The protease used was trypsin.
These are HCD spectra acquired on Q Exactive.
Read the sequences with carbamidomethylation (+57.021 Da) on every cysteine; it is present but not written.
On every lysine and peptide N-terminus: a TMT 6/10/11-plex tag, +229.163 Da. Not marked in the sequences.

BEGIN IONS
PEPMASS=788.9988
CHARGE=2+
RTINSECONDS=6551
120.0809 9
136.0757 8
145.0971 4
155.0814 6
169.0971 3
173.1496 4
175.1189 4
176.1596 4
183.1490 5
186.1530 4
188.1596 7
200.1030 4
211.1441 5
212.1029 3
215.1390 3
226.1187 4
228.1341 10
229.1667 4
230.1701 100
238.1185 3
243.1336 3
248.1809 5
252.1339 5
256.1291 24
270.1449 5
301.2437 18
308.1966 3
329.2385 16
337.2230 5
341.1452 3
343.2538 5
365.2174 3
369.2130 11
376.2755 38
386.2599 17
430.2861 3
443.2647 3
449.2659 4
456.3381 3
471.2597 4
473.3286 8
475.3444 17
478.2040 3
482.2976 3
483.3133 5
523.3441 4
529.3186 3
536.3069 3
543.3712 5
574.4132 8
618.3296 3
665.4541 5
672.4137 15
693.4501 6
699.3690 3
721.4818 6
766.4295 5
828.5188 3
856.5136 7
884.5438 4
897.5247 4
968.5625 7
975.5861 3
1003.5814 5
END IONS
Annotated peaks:
230.1701 → tag ion
376.2755 → y1+
301.2437 → a1+
386.2599 → b2+
475.3444 → y2+
329.2385 → b1+
120.0809 → imm F
136.0757 → imm Y
574.4132 → y3+
856.5136 → b6+
721.4818 → y4+
693.4501 → b5+
252.1339 → GPP internal
1003.5814 → b7+
665.4541 → a5+
483.3133 → b3+
884.5438 → y5+
471.2597 → PPLY internal
308.1966 → PPL internal
828.5188 → a6+
365.2174 → GPPL internal
975.5861 → a7+
618.3296 → PPLYF internal
Plausible peptides:
1. VGPPLYFVVK (confidence 99%)
Calculated mass: 1575.9794 Da; Error: +2.3 ppm; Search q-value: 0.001; Neutral mass: 1575.983 Da; Order not fixed by the main ion series: P4-L5